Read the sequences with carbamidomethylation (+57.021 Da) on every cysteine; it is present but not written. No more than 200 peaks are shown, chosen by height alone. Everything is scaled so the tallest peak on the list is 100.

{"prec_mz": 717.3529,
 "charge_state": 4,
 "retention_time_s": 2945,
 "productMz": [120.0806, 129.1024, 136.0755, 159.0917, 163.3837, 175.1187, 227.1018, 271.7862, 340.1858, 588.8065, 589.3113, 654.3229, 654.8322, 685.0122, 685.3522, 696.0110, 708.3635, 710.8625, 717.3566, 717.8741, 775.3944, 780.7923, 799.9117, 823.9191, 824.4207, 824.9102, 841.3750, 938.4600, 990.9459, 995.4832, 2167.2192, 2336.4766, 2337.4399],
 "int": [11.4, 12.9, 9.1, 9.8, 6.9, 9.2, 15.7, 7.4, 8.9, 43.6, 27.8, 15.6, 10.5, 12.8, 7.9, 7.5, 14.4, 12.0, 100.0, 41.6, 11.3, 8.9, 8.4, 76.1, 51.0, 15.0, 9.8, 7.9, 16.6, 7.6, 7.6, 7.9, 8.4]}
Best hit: VCKDM[Oxidation]NLTLEPEIMPAATDNRYIR 90%
PTMs: oxidation on M5 | Chemical formula: C121H200N34O40S3 | Monoisotopic mass: 2865.3823 Da | Precursor error: +0.1 ppm | Matched intensity: 45% | Cleavages seen: 6 of 23 | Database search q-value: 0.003 | Protein: Aminoacylase-1 (ACY1, Q03154) | Residues: 330-353 | Observed mass: 2865.382 Da | Order taken from the database: V1-E10, P15-I23
Ion assignments: y14++ at 823.92, y14++ iso1 at 824.42, y10++ at 588.81, y10++ iso1 at 589.31, EP internal at 227.10, y11++ at 654.32, y12++ at 710.86, y13++ at 775.39, y1+ at 175.12, Imm-Y at 136.08, LEP internal at 340.19

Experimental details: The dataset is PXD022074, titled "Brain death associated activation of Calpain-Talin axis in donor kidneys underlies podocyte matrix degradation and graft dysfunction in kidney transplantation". Source species: Homo sapiens. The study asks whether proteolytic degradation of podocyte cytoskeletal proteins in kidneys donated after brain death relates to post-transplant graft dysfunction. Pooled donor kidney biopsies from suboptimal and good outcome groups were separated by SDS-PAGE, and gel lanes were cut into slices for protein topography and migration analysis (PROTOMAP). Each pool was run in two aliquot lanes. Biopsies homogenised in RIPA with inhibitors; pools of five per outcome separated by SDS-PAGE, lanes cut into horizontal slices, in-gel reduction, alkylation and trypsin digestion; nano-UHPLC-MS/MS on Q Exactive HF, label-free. The sample: run type: fraction series; material: kidney cortex biopsy, pooled; fraction: gel slice 14. The protease here was trypsin. Mass spectrometer used: Q Exactive HF.